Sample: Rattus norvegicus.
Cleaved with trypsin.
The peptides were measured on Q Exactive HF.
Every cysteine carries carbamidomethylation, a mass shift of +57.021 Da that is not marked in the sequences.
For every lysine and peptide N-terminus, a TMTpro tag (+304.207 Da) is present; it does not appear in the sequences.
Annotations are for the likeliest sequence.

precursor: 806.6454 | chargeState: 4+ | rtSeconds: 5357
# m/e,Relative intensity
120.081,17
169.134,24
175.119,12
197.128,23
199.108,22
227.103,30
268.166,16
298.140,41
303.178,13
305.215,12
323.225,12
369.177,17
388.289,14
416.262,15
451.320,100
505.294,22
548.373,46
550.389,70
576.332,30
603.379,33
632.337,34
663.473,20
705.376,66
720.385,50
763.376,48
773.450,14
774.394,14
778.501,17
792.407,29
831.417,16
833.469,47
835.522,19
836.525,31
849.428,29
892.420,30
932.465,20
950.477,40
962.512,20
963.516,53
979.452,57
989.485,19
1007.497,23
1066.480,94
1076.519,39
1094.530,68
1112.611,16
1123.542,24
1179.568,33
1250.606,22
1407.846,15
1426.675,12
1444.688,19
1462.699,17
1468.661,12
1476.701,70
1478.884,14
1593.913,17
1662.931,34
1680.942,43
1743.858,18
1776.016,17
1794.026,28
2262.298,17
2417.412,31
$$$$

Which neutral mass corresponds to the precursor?
By the relation M = (m/z − 1.00728) × 4, M is 3222.552 Da.

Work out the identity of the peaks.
{"1066.480": "y10", "1476.701": "y14", "1094.530": "b9", "705.376": "b4", "979.452": "y9", "763.376": "y7", "298.140": "int. APE", "950.477": "b7", "1076.519": "b9-H2O", "632.337": "y6", "1179.568": "y11", "227.103": "int. PE", "576.332": "b3", "892.420": "y8", "849.428": "b6", "792.407": "b5", "169.134": "int. PV-CO", "197.128": "int. PV", "1007.497": "b8", "1250.606": "y12", "505.294": "b2", "199.108": "int. PT", "932.465": "b7-H2O", "989.485": "b8-H2O", "1743.858": "y17", "1462.699": "b13-H2O", "369.177": "int. APEA", "831.417": "b6-H2O", "268.166": "int. PVA", "416.262": "y4", "774.394": "b5-H2O", "303.178": "y3", "305.215": "intact tag", "175.119": "y1"}

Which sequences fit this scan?
* AEAESGTGSPTSTPVAPEALSSEMSELGAR (prob. 0.99)

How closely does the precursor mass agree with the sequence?
The theoretical m/z is 806.6453, which gives an error of +0.1 ppm.

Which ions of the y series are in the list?
y1, y3, y4, y6, y7, y8, y9, y10, y11, y12, y14 and y17.